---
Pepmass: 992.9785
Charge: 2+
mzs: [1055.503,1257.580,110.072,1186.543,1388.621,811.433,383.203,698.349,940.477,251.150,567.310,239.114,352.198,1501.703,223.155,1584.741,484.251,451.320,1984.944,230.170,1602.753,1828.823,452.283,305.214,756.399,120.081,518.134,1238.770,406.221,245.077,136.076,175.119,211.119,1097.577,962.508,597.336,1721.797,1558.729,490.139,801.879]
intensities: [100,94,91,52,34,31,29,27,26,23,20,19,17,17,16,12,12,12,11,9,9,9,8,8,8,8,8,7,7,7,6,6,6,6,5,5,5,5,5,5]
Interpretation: (tmtpro)-FDMIEDMAMLTHLN [99%]
PTMs: a TMTpro tag on the N-terminus; Precursor error: -0.2 ppm; Intensity explained: 87%; Backbone bonds with an ion: 11 of 13; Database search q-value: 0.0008; Measured neutral mass: 1983.942 Da; Order taken from the database: H12-N14
Assignments:
ion	m/z
imm. H	110.072
imm. F	120.081
TH-28 internal	211.119
HL-28 internal	223.155
TH internal	239.114
ED internal	245.077
HL internal	251.150
cleaved tag	305.214
LTH internal	352.198
y3	383.203
b1	452.283
y4	484.251
b2	567.310
y5	597.336
b3	698.349
b4	811.433
b5	940.477
b6	1055.503
b7	1186.543
b8	1257.580
b9	1388.621
b10	1501.703
b11-18	1584.741
b11	1602.753
b12-18	1721.797
precursor	1984.944

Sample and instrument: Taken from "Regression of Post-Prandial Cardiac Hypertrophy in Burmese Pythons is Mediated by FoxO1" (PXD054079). The biological source of the sample is Python bivittatus. Conditions of this sample: material: heart ventricle tissue; mixed: pooled feeding timepoints (TMT multiplex). The protease here was trypsin. Spectra from Q Exactive HF-X. Multiply charged fragments may be listed at their singly charged m/z, since the data were charge-deconvoluted.